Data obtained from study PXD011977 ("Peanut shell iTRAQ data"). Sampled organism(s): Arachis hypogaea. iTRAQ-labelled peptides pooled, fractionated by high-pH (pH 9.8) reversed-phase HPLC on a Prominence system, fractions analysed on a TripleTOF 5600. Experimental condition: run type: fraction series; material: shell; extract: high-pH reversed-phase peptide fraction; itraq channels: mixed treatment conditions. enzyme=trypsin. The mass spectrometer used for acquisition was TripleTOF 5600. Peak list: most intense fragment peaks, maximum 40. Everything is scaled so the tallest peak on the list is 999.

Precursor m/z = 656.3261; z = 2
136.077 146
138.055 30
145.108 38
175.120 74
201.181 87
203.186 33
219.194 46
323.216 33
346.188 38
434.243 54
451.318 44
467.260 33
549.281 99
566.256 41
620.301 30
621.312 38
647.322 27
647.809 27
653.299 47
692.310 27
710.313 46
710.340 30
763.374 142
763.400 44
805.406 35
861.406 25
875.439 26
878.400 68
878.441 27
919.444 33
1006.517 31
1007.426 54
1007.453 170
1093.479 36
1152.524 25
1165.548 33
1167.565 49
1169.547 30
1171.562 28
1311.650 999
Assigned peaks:
175.120,y1
549.281,b2
621.312,y5
647.322,parent-H2O^2
647.809,parent-NH3^2
763.374,y7
805.406,b5
878.400,y8
919.444,b6
Putative peptide: (itraq8)-EDAANNFAR (0.99)
Mods: an iTRAQ 8-plex tag on the N-terminus | Elemental formula: C48[13C]7H86N17[15N]O19 | Theoretical neutral mass: 1310.6522 Da | Cleavages seen: 6 of 8 | Neutral mass: 1310.638 Da | Order not fixed by the main ion series: F7-A8